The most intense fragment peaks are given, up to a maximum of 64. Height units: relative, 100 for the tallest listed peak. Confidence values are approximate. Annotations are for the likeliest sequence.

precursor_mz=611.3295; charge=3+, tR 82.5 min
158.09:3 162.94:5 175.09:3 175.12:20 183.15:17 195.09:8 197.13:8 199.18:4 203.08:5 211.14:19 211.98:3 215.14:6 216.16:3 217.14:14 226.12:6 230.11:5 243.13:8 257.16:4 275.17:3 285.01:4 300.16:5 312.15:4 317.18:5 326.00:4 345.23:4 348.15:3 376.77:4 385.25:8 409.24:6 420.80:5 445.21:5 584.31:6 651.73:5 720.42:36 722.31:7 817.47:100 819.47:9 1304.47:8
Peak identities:
175.12 → y1 +R
385.25 → y3 +PI
720.42 → y6 +PTH
817.47 → y7 +P
409.24 → y7^2
230.11 → b3 +AAS
158.09 → y1-17
175.09 → int(AM-28)
183.15 → int(LP-28)
203.08 → int(AM)
211.14 → int(LP)
215.14 → int(IE-28)
243.13 → int(IE)
445.21 → int(AMIE)
Possible sequences:
1. AASDIAMIELPPTHPIR [probable, 90%]
Molecular formula: C81H134N22O24S | Theoretical neutral mass: 1830.9662 Da | Explained intensity: 65% | Bond coverage: 5 of 16 | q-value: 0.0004 | Measured neutral mass: 1830.967 Da | Residues the ladder does not order: A1-S3, D4-L10, P12-H14, P15-I16

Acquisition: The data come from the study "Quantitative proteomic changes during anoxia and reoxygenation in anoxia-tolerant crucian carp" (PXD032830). The sample: organism: Carassius carassius. Enzyme: trypsin. MS instrument: Q Exactive.